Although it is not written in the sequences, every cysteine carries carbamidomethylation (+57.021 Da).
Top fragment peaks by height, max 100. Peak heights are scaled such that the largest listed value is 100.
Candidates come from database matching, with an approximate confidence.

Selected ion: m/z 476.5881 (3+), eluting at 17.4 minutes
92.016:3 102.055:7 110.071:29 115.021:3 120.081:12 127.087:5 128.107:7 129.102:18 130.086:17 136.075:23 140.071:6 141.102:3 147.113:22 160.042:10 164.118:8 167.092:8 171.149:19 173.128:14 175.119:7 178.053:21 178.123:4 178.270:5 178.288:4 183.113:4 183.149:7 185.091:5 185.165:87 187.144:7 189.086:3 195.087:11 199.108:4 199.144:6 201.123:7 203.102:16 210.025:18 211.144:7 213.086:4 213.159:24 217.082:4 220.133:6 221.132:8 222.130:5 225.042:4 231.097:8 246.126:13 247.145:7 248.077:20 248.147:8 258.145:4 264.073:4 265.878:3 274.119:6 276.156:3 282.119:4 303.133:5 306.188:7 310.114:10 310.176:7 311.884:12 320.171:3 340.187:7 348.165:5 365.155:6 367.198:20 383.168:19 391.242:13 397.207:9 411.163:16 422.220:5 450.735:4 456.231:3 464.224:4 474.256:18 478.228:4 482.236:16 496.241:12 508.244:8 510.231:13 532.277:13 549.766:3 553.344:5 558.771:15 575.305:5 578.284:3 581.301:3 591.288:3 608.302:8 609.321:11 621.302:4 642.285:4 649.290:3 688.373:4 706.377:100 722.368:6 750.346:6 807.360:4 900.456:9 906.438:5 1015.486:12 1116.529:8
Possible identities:
  IVVTDGHPLEGYK - high
Molecular formula: C65H102N16O20
Monoisotopic mass: 1426.7456 Da
Error: -2.2 ppm
Bond coverage: 11 of 12
From protein: Collagen alpha-1(VI) chain (COL6A1, P12109)
Position in protein: 154-166
Precursor neutral mass: 1426.742 Da
Peptide ends: one end was not made by the enzyme
Residues whose order the peaks leave open: I1-V2
Assignments:
102.055,imm(E)
110.071,imm(H)
129.102,y1-H2O
130.086,y1-NH3
136.075,imm(Y)
147.113,y1
167.092,int. GH-CO
171.149,int. VV-CO
173.128,int. VT-CO
183.113,int. VT-H2O
183.149,int. PL-CO
185.165,a2
189.086,int. TD-CO
195.087,int. GH
199.144,int. VV
201.123,int. VT
211.144,int. PL
213.159,b2
217.082,int. TD
310.114,int. DGH
310.176,y2
340.187,int. PLE
367.198,y3
397.207,int. PLEG
411.163,int. TDGH
422.220,y7^2
450.735,y8^2
478.228,y4-H2O
496.241,y4
508.244,y9^2
549.766,y10-H2O^2
558.771,y10^2
608.302,y11^2
609.321,y5
688.373,y6-H2O
706.377,y6
900.456,y8
1015.486,y9
1116.529,y10

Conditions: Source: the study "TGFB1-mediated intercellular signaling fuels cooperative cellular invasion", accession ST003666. Biological source: Homo sapiens. Recorded for this sample: material: conditioned medium; strain: follower subpopulation. Protein cleavage by trypsin. Fragmentation: HCD; instrument: Thermo Orbitrap Fusion Lumos Tribrid.